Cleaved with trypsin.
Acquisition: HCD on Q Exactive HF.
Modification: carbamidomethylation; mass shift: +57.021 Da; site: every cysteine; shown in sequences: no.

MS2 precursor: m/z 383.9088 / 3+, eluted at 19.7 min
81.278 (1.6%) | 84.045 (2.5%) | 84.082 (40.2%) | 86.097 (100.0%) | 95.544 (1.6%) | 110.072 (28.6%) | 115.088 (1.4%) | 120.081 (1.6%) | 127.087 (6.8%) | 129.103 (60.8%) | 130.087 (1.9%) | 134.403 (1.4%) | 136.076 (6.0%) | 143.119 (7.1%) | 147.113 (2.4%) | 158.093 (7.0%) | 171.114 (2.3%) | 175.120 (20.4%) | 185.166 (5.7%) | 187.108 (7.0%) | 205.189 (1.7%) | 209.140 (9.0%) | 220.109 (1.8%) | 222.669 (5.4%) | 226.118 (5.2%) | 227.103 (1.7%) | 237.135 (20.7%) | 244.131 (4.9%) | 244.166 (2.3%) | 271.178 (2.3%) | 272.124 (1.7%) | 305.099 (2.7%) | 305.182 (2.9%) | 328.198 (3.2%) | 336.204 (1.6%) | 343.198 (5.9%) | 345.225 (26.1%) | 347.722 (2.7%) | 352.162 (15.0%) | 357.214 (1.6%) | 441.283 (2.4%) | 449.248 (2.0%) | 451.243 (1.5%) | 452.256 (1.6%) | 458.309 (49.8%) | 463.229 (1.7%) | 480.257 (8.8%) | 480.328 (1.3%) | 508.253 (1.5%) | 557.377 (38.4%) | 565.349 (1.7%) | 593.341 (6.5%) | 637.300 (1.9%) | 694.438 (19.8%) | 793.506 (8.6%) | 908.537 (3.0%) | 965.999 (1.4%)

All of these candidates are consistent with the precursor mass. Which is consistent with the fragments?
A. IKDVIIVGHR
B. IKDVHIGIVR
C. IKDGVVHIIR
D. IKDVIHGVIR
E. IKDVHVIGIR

The answer is E. Matched b and y ions stand at 6 for A, 8 for B, 4 for C, 6 for D and 10 for E.

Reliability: confident, 98%
Annotated peaks:
  84.082 immonium K-NH3
  86.097 immonium L/I
  110.072 immonium H
  143.119 internal IG-CO
  158.093 y(1)-NH3
  171.114 internal IG
  175.120 y(1)
  209.140 internal VH-CO
  237.135 internal VH
  244.131 internal KD
  271.178 y(2)-NH3
  328.198 y(3)-NH3
  336.204 internal VHV
  343.198 internal KDV
  345.225 y(3)
  347.722 y(6)++
  352.162 internal DVH
  357.214 b(3)
  441.283 y(4)-NH3
  458.309 y(4)
  480.257 internal KDVH
  557.377 y(5)
  565.349 a(5)
  593.341 b(5)
  694.438 y(6)
  793.506 y(7)
  908.537 y(8)